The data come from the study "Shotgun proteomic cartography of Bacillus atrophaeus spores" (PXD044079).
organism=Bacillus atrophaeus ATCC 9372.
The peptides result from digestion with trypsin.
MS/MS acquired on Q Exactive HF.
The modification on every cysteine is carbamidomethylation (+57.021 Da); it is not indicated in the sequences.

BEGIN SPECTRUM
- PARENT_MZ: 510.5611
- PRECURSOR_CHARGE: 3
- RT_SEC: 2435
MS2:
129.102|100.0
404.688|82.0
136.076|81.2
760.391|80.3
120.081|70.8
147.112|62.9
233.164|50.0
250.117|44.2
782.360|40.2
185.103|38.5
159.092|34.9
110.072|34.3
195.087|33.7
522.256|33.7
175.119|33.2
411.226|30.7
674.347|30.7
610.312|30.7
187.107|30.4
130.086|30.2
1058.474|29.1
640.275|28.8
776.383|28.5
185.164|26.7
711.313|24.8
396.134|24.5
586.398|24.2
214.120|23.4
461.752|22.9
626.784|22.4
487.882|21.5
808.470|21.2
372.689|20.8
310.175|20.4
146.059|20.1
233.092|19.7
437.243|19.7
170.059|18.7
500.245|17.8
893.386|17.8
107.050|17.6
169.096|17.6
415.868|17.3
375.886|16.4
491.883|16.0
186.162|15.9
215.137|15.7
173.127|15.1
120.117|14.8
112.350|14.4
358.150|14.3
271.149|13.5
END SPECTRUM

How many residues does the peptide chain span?
Its length is 13 residues.

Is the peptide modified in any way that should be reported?
Negative.

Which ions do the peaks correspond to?
- 110.072: imm(H)
- 120.081: imm(F)
- 129.102: y1-H2O
- 130.086: y1-NH3
- 136.076: imm(Y)
- 147.112: y1
- 250.117: a2
- 310.175: y2
- 358.150: int YGH
- 411.226: y3
- 522.256: y4-NH3
- 610.312: y5
- 626.784: y11^2+
- 782.360: y7
- 893.386: y8-H2O
- 1058.474: y9

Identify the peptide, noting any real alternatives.
NYGHFEGDAQTYK
ID confidence: 99%

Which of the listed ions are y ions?
y1, y2, y3, y5, y7, y9 and y11.

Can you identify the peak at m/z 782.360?
The peak at m/z 782.360 belongs to y7, i.e. the last 7 residues (GDAQTYK), charge 1+.

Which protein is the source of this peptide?
Acetoin dehydrogenase E1 component TPP-dependent alpha subunit (BATR1942_01640, A0ABN3Z5V3), residues 248 to 260.

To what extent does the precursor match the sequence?
The error is +2.1 ppm relative to the theoretical m/z of 510.5600.